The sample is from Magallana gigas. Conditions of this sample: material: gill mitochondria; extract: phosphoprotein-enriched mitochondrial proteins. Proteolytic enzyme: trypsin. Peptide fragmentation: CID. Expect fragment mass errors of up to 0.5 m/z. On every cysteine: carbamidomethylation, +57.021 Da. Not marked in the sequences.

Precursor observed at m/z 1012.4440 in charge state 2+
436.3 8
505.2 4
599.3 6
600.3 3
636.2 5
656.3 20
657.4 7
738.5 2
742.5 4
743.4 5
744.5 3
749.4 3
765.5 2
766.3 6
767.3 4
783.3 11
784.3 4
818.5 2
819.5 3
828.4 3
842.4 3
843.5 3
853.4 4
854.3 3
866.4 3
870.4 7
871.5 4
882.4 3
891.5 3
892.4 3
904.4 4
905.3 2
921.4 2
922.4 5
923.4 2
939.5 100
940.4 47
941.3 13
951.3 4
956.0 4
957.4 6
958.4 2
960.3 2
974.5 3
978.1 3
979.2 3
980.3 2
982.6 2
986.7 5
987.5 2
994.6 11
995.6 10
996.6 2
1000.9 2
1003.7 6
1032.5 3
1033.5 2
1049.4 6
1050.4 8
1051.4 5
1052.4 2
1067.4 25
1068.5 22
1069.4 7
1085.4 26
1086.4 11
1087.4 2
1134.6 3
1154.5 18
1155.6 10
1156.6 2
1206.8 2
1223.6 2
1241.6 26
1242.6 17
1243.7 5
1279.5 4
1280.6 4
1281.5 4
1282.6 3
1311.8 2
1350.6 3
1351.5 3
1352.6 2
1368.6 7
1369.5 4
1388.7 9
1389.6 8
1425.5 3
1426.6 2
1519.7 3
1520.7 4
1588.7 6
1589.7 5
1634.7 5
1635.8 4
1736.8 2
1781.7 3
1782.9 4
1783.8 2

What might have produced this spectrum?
{"NQFDMFSSQPWGYFNR": "99%"}

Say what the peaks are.
y3: 436.3
b4: 505.2
y4: 599.3
y4 M+1: 600.3
b5: 636.2
y5: 656.3
y5 M+1: 657.4
b6-NH3: 766.3
b6: 783.3
b6 M+1: 784.3
b7-NH3: 853.4
b7: 870.4
b7 M+1: 871.5
y7-H2O: 921.4
y7: 939.5
y7 M+1: 940.4
b8: 957.4
b8 M+1: 958.4
y8 or b9-H2O: 1067.4
b9: 1085.4
b9 M+1: 1086.4
y9: 1154.5
y9 M+1: 1155.6
y10-H2O: 1223.6
y10: 1241.6
y10 M+1: 1242.6
b11-H2O: 1350.6
b11-NH3: 1351.5
b11-NH3 M+1: 1352.6
b11: 1368.6
b11 M+1: 1369.5
y11: 1388.7
y11 M+1: 1389.6
b12: 1425.5
b12 M+1: 1426.6
y12: 1519.7
b13: 1588.7
b13 M+1: 1589.7
y13: 1634.7
y13 M+1: 1635.8
y14: 1781.7
y14 M+1: 1782.9

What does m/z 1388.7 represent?
The peak at m/z 1388.7 is y11: the last 11 residues (FSSQPWGYFNR), charge 1+.

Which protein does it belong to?
Transferrin-like domain-containing protein (A0A8W8IMA9), residues 332 to 347; number of other genes with the same peptide: 1.

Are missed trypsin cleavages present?
It has none.

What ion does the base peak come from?
m/z 939.5: y7, the last 7 residues (PWGYFNR), charge 1+.